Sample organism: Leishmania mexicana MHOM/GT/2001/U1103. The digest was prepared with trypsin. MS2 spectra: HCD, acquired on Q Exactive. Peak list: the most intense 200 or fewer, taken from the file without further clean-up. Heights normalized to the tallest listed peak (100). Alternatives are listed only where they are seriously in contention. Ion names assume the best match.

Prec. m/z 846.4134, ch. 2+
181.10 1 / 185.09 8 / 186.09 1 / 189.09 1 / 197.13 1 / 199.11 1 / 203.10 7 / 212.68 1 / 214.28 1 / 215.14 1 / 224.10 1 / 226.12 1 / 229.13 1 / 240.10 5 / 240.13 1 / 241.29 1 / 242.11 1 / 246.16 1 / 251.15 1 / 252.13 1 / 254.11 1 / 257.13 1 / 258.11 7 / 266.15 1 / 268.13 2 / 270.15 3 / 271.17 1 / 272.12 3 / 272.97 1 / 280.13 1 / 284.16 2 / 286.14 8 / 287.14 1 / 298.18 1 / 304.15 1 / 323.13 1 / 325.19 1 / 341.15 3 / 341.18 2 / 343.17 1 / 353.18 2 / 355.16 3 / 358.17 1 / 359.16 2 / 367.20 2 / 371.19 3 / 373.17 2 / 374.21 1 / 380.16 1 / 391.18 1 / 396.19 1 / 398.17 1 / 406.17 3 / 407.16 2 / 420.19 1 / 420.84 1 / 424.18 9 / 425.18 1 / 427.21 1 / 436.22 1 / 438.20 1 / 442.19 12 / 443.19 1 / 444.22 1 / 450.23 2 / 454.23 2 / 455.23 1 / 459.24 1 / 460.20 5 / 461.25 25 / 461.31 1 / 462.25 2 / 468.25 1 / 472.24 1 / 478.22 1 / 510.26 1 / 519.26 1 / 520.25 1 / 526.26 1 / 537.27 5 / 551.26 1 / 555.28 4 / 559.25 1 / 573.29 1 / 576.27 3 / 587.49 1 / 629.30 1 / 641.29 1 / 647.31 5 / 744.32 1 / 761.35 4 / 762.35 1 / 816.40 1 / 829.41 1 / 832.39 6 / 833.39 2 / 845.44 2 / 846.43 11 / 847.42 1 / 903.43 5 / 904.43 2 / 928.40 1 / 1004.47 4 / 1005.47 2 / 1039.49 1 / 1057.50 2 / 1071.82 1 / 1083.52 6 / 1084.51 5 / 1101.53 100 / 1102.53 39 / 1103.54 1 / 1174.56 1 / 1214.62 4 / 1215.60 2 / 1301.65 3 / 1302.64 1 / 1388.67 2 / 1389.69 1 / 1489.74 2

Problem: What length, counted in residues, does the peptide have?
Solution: Its length is 18 residues.

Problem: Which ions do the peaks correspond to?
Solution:
mz,ion
246.16,y2
374.21,y4
461.25,y5
576.27,y6
647.31,y7
761.35,y8
832.39,y9
903.43,y10
1004.47,y11
1101.53,y12
551.26,y12++
1214.62,y13
1301.65,y14
1388.67,y15
1489.74,y16
203.10,b2
304.15,b3
391.18,b4
478.22,b5
229.13,y2-NH3
444.22,y5-NH3
559.25,y6-NH3
629.30,y7-H2O
744.32,y8-NH3
1083.52,y12-H2O
1084.51,y12-NH3
185.09,b2-H2O
286.14,b3-H2O
373.17,b4-H2O
460.20,b5-H2O
573.29,b6-H2O
181.10,int. PT-H2O
186.09,int. AN
189.09,int. TS
199.11,int. PT
252.13,int. PTA-H2O
257.13,int. AAN
270.15,int. PTA
298.18,int. SIP
341.18,int. PTAA
358.17,int. TAAN
526.26,int. PTAANA
462.25,y5 isotope
762.35,y8 isotope
833.39,y9 isotope
904.43,y10 isotope
1005.47,y11 isotope
1102.53,y12 isotope
1103.54,y12 2nd isotope
1302.64,y14 isotope
1389.69,y15 isotope

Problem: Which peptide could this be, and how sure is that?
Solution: TTTSSIPTAANADSGAAR [99%]

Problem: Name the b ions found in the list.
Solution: b2, b3, b4 and b5.

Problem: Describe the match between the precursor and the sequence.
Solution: theoretical_mz=846.4134; error=0.0 ppm.